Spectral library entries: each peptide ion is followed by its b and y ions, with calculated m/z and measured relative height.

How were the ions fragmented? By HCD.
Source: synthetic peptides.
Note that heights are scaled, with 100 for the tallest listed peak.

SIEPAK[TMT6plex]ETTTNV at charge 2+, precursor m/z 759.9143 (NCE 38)
[118.086,4] (y1)
[201.123,100] (b2)
[232.129,35] (y2)
[330.166,17] (b3)
[333.177,11] (y3)
[595.335,19] (y9^2+)
[855.514,14] (b6)
[984.556,16] (b7)
[1021.573,12] (y7)
[1085.604,8] (b8)
[1092.610,12] (y8)
[1186.652,3] (b9)
[1189.663,69] (y9)
[1318.705,8] (y10)

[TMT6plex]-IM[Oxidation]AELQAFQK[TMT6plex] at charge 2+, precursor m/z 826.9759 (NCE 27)
[343.254,100] (b1)
[376.276,81] (y1)
[490.290,25] (b2)
[504.334,54] (y2)
[561.327,18] (b3)
[651.403,49] (y3)
[690.369,42] (b4)
[722.440,55] (y4)
[803.453,32] (b5)
[850.498,47] (y5)
[931.512,22] (b6)
[963.582,36] (y6)
[1002.549,19] (b7)
[1092.625,17] (y7)
[1149.618,14] (b8)
[1163.662,21] (y8)
[1277.676,11] (b9)
[1310.698,20] (y9)

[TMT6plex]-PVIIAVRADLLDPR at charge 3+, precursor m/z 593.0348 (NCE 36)
[175.119,17] (y1)
[272.172,100] (y2)
[426.291,4] (b2)
[489.837,1] (b7^2+)
[539.375,3] (b3)
[582.869,12] (b9^2+)
[639.411,4] (b10^2+)
[652.460,3] (b4)
[695.953,5] (b11^2+)
[723.497,3] (b5)
[753.466,88] (b12^2+)
[822.565,1] (b6)
[1351.806,5] (y12)

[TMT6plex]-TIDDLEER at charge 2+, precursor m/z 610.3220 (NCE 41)
[175.119,78] (y1)
[304.162,54] (y2)
[331.218,22] (b1)
[433.204,3] (y3)
[444.302,10] (b2)
[546.288,55] (y4)
[559.329,29] (b3)
[661.315,34] (y5)
[674.356,100] (b4)
[776.342,7] (y6)
[787.440,22] (b5)
[889.426,8] (y7)
[916.482,17] (b6)

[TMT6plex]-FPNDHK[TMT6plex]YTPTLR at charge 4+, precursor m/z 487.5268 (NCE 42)
[175.119,45] (y1)
[243.655,5] (y4^2+)
[288.203,8] (y2)
[294.179,5] (y5^2+)
[377.239,100] (b1)
[389.251,9] (y3)
[399.898,20] (b6^3+)
[420.714,19] (b5^2+)
[454.252,3] (b7^3+)
[474.291,2] (b2)
[486.303,55] (y4)
[487.935,2] (b8^3+)
[554.340,22] (y7^2+)
[587.351,12] (y5)
[588.334,19] (b3)
[599.343,3] (b6^2+)
[622.869,6] (y8^2+)
[703.361,66] (b4)
[750.414,17] (y6)

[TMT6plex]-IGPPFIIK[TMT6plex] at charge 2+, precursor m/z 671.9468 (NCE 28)
[343.254,100] (b1)
[376.276,37] (y1)
[400.276,52] (b2)
[472.313,30] (y6^2+)
[489.360,21] (y2)
[497.328,6] (b3)
[500.823,6] (y7^2+)
[594.381,3] (b4)
[602.444,8] (y3)
[741.450,8] (b5)
[846.565,15] (y5)
[854.534,15] (b6)
[943.618,34] (y6)
[967.618,16] (b7)
[1000.639,73] (y7)

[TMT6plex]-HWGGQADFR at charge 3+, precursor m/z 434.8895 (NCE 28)
[175.119,6] (y1)
[184.118,4] (b1^2+)
[277.158,12] (b2^2+)
[305.669,35] (b3^2+)
[318.659,1] (y5^2+)
[322.187,100] (y2)
[334.179,22] (b4^2+)
[367.229,75] (b1)
[398.209,34] (b5^2+)
[433.727,9] (b6^2+)
[437.214,12] (y3)
[468.720,3] (y8^2+)
[491.241,31] (b7^2+)
[508.251,21] (y4)
[553.308,5] (b2)
[610.330,6] (b3)
[636.310,6] (y5)
[667.351,9] (b4)
[693.331,14] (y6)
[750.353,18] (y7)
[795.410,1] (b5)
[936.432,1] (y8)

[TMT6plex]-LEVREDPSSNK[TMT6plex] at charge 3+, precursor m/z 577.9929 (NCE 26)
[486.272,17] (b6^2+)
[578.314,100] (b8^2+)
[630.841,1] (y9^2+)
[761.435,6] (y5)

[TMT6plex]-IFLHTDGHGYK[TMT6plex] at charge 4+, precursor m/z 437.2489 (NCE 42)
[270.173,1] (y2^2+)
[343.254,100] (b1)
[367.213,11] (y4^2+)
[370.736,10] (b4^2+)
[376.276,84] (y1)
[384.212,1] (b8^3+)
[395.724,3] (y5^2+)
[421.260,5] (b5^2+)
[453.238,2] (y6^2+)
[478.774,9] (b6^2+)
[490.323,90] (b2)
[503.761,2] (y7^2+)
[507.285,11] (b7^2+)
[539.339,22] (y2)
[596.361,48] (y3)
[603.407,39] (b3)
[733.419,2] (y4)
[740.466,2] (b4)
[790.441,2] (y5)
[905.468,1] (y6)

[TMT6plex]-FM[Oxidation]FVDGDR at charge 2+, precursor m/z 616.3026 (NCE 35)
[175.119,66] (y1)
[290.146,2] (y2)
[347.167,100] (y3)
[377.239,17] (b1)
[462.194,4] (y4)
[524.274,6] (b2)
[561.263,2] (y5)
[671.342,5] (b3)
[708.331,6] (y6)
[770.411,4] (b4)
[855.367,1] (y7)
[885.438,10] (b5)
[942.459,1] (b6)
[1057.486,4] (b7)

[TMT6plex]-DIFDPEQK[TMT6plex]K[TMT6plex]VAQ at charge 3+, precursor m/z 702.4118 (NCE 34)
[147.076,1] (y1)
[345.197,13] (b1)
[458.281,6] (b2)
[516.352,1] (y5^2+)
[580.382,8] (y6^2+)
[605.350,3] (b3)
[674.440,2] (y4)
[693.429,100] (y8^2+)
[716.398,1] (b8^2+)
[720.377,55] (b4)
[750.943,1] (y9^2+)
[824.477,2] (y10^2+)
[881.019,2] (y11^2+)
[946.472,1] (b6)

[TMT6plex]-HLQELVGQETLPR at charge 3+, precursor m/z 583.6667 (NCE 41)
[175.119,17] (y1)
[184.118,4] (b1^2+)
[240.660,4] (b2^2+)
[272.172,37] (y2)
[304.690,89] (b3^2+)
[367.229,92] (b1)
[369.211,100] (b4^2+)
[385.256,10] (y3)
[425.753,14] (b5^2+)
[480.313,71] (b2)
[486.303,36] (y4)
[608.372,44] (b3)
[615.346,27] (y5)
[737.414,82] (b4)
[743.405,10] (y6)
[800.426,91] (y7)
[850.498,20] (b5)
[899.495,40] (y8)
[949.567,2] (b6)
[1012.579,6] (y9)
[1141.621,5] (y10)

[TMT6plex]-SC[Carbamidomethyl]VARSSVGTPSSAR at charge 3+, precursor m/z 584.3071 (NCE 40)
[175.119,100] (y1)
[246.156,11] (y2)
[259.140,11] (y5^2+)
[317.202,9] (b1)
[333.188,8] (y3)
[402.223,26] (b5^2+)
[420.220,10] (y4)
[445.739,4] (b6^2+)
[477.233,39] (b2)
[489.255,12] (b7^2+)
[517.273,64] (y5)
[538.790,11] (b8^2+)
[552.791,5] (y11^2+)
[567.300,25] (b9^2+)
[576.301,53] (b3)
[588.310,5] (y12^2+)
[617.824,62] (b10^2+)
[618.321,43] (y6)
[637.844,7] (y13^2+)
[647.338,33] (b4)
[666.351,6] (b11^2+)
[675.342,76] (y7)
[709.867,26] (b12^2+)
[717.860,14] (y14^2+)
[753.383,18] (b13^2+)
[774.410,25] (y8)
[788.901,27] (b14^2+)
[861.442,27] (y9)
[890.472,3] (b6)
[948.474,50] (y10)
[977.504,3] (b7)
[1133.594,4] (b9)
[1234.641,7] (b10)

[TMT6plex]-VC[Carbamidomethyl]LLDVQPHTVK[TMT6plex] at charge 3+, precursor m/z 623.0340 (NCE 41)
[329.239,16] (b1)
[357.229,11] (y4^2+)
[376.276,44] (y1)
[405.755,4] (y5^2+)
[475.344,36] (y2)
[489.269,33] (b2)
[576.392,59] (y3)
[602.353,40] (b3)
[713.451,16] (y4)
[715.437,17] (b4)
[810.503,21] (y5)
[830.464,100] (b5)
[929.533,14] (b6)
[1057.591,9] (b7)